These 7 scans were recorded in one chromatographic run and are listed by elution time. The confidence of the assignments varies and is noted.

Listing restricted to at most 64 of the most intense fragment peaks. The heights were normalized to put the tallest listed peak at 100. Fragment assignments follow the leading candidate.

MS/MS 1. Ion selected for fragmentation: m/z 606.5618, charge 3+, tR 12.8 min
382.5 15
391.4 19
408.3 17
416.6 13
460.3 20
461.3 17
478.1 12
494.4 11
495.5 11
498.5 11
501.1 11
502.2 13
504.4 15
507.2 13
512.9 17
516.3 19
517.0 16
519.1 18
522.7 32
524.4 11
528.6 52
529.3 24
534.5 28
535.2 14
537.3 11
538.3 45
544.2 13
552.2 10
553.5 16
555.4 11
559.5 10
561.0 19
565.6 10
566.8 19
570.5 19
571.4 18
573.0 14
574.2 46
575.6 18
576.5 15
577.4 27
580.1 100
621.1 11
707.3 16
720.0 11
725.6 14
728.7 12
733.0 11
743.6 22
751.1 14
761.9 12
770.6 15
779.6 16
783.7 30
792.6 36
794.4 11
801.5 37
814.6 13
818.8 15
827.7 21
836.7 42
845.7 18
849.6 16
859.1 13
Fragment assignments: none made
First choice: no reliable match

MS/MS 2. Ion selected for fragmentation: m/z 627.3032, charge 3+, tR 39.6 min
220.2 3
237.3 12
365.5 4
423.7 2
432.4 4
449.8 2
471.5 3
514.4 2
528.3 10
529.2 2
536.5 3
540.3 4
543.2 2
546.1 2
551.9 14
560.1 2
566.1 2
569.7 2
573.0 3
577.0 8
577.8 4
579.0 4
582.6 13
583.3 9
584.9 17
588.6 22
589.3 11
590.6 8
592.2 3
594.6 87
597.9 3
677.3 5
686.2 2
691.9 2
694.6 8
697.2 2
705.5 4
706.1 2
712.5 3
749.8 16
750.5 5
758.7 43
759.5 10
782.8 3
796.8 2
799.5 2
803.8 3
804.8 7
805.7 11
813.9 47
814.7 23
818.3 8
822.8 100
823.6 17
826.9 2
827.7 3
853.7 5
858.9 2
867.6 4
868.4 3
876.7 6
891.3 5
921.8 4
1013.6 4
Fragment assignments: y7 (712.5) | y13^2 (758.7) | y14^2 +Q (822.8) | y15^3 +H (594.6) | b2 +VH (237.3) | b9^2 (584.9) | b11^2 +IQ (705.5) | b14^2 +PGA (818.3) | b15^2 +V (867.6) | b4 or b8^2 (528.3) | y13-NH3^2 or y13-H2O^2 (749.8) | y14-H2O^2 or y14-NH3^2 (813.9)
First choice: VHQYFNVELIQPGAVK + a calcium ion in place of two protons (+37.947 Da) (site open) (fairly confident, 90%)

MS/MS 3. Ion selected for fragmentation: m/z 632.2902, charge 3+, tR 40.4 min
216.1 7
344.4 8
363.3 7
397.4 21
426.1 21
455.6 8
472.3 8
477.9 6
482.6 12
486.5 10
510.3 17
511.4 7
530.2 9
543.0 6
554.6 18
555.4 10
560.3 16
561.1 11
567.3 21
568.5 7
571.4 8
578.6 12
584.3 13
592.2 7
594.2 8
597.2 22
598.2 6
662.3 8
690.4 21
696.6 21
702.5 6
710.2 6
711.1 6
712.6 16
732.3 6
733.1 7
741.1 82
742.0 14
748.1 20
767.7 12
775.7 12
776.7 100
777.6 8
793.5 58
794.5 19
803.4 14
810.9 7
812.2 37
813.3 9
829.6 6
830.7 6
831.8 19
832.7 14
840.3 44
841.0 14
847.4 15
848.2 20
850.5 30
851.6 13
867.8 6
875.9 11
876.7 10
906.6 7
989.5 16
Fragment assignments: y4 (510.3) | y6 +PW (793.5) | y6^2 (397.4) | y7 +L (906.6) | y9^2 +TE[Carbamidomethyl] (597.2) | y10^2 +W (690.4) | y11^2 +T (741.1) | y12^2 +A (776.7) | y13^2 +Q (840.3) | y14^2 +A (875.9) | b3 +SGA (216.1) | b7 (702.5) | b8 +T (803.4) | b9 +E[Carbamidomethyl] (989.5) | b9-H2O^2 (486.5) | y4 13C (511.4) | y6 13C (794.5)
First choice: SGAQATWTE[Carbamidomethyl]LPWPHEK (tentative, 55%); alternatively SGAQATWTELPWPH[Carbamidomethyl]EK (doubtful, 5%); alternatively [Carbamidomethyl]-SGAQATWTELPWPHEK (doubtful, 5%)

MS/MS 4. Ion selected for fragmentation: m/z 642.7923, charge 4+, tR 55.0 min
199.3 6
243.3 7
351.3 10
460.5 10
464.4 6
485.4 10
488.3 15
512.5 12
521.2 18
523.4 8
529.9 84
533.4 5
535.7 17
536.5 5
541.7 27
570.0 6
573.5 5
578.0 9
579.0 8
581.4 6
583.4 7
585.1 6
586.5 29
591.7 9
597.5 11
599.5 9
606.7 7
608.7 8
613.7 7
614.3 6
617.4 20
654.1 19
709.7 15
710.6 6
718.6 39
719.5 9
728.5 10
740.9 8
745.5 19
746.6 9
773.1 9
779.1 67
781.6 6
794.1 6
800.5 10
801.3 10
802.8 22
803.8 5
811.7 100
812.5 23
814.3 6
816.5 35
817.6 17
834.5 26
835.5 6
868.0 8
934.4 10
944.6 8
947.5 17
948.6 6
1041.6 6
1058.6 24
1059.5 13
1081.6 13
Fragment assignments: y3 +FGK (351.3) | y4 +H (488.3) | y5 +E (617.4) | y6 +Q (745.5) | y7 +A (816.5) | y8 +Q (944.6) | y9 +N (1058.6) | y9^2 (529.9) | y10^2 +L (586.5) | y12^2 +E[Cation:Na]L (718.6) | y13^2 +W (811.7) | y13^3 (541.7) | y20^3 (779.1) | b8 (834.5) | b9 +I (947.5) | y5-H2O (599.5) | y14^2 or b15-H2O^2 (868.0) | y6 13C (746.6) | y7 13C (817.6) | b8 13C (835.5) | b9 13C (948.6) | y9 13C (1059.5)
First choice: SM[Oxidation]GGKEDLIWELLNQAQEHFGK, carrying a sodium ion in place of a proton (+21.982 Da) at an undetermined site (fairly confident, 90%)

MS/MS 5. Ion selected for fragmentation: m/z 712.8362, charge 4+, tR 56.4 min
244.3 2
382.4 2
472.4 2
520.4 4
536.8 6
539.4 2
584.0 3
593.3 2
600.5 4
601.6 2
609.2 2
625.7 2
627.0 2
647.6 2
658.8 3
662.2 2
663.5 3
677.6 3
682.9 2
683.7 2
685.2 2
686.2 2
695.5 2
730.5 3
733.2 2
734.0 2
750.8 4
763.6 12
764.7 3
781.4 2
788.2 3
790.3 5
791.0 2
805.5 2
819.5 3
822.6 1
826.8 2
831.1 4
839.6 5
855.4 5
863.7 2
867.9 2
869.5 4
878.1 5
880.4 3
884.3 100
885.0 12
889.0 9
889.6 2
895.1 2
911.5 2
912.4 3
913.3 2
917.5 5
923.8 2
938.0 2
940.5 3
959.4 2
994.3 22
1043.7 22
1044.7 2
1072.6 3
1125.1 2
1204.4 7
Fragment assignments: none made
First choice: no confident match

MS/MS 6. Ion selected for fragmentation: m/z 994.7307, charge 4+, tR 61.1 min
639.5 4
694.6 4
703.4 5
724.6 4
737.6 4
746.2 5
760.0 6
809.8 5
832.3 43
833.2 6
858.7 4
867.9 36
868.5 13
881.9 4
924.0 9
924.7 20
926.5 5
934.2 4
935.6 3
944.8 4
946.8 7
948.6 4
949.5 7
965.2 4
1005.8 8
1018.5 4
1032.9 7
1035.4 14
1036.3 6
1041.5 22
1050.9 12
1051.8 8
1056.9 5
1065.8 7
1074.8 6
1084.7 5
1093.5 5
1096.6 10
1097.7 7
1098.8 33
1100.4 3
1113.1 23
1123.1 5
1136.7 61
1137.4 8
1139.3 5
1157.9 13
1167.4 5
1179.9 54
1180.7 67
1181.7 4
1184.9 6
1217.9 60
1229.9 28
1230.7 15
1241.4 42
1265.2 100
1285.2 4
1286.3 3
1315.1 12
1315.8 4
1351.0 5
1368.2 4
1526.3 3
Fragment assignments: none made
First choice: unknown

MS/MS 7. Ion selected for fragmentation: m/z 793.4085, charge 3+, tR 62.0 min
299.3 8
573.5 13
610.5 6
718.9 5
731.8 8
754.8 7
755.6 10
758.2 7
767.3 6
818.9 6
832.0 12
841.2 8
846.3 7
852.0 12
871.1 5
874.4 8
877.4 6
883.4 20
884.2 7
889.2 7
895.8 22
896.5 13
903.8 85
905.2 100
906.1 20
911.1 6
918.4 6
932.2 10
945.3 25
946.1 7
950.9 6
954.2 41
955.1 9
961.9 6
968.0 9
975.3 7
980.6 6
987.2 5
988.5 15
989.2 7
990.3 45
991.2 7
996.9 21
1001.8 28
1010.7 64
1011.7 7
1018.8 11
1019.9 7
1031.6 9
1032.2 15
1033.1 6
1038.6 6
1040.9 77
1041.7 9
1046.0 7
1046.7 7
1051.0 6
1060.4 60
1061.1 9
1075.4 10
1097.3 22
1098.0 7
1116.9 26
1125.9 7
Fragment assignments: y5 (573.5) | y17^2 (905.2) | y19^2 +GL (990.3) | y20^2 +T (1040.9) | y21^2 +L (1097.3) | b3 +NAL (299.3) | b18^2 (903.8) | b19^2 +T (954.2) | b20^2 +L (1010.7) | b21^2 +V (1060.4) | b22^2 +L (1116.9) | y20-H2O^2 (1031.6) | b20-H2O^2 (1001.8)
First choice: NALTGLPPGLFQASATLDTLVLK + a calcium ion in place of two protons (+37.947 Da) (site open) (tentative, 40%)

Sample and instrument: Sampled organism(s): Homo sapiens. Recorded for this sample: material: cerebrospinal fluid; clinical group: pneumococcal meningitis; time: hospital admission, before antibiotics. The peptides result from digestion with trypsin. Mass spectrometer LTQ Orbitrap, fragmentation CID. The fragment scans are low resolution (about ±0.5 m/z).